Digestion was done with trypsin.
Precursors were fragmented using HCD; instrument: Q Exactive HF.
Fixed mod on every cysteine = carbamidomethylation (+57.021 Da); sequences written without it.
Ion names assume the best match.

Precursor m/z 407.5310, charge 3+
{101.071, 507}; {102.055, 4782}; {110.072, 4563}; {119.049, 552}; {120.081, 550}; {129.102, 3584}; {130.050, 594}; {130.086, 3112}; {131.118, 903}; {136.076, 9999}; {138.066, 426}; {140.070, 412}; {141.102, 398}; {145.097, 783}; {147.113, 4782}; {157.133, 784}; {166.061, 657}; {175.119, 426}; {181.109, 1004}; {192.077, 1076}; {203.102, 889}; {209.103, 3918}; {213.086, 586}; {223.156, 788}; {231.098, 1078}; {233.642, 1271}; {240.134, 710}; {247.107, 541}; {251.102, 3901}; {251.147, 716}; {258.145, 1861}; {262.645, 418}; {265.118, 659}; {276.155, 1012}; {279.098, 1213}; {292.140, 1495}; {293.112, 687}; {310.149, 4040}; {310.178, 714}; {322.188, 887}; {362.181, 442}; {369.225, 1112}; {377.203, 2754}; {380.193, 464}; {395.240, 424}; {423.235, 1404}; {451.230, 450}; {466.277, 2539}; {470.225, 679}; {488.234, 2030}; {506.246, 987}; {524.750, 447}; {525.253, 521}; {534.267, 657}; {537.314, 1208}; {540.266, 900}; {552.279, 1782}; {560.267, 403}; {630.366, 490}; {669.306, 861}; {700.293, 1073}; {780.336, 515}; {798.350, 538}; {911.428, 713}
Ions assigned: immonium E (102.055) | immonium H (110.072) | y1-H2O (129.102) | y1-NH3 (130.086) | immonium Y (136.076) | a2 (145.097) | y1 (147.113) | AH-CO internal (181.109) | ET-CO internal (203.102) | AH internal (209.103) | ET-H2O internal (213.086) | HI-CO internal (223.156) | ET internal (231.098) | HI internal (251.147) | y2-H2O (258.145) | EY-CO internal (265.118) | y2 (276.155) | b3-H2O (292.140) | EY internal (293.112) | b3 (310.149) | AHI internal (322.188) | HIE-H2O internal (362.181) | y3 (377.203) | HIE internal (380.193) | a4 (395.240) | b4 (423.235) | AHIE internal (451.230) | y4-H2O (488.234) | y4 (506.246) | y8²⁺ (524.750) | y8²⁺ isotope (525.253) | b5-H2O (534.267) | b5 (552.279) | y9²⁺ (560.267) | y5 (669.306) | y6-H2O (780.336) | y6 (798.350) | y7 (911.428)
Suggested sequence: TAHIEYETEK, almost certain, 99%
Matched intensity: 73%
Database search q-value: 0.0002
Neutral mass: 1219.571 Da
Peptide ends: one end was not made by the enzyme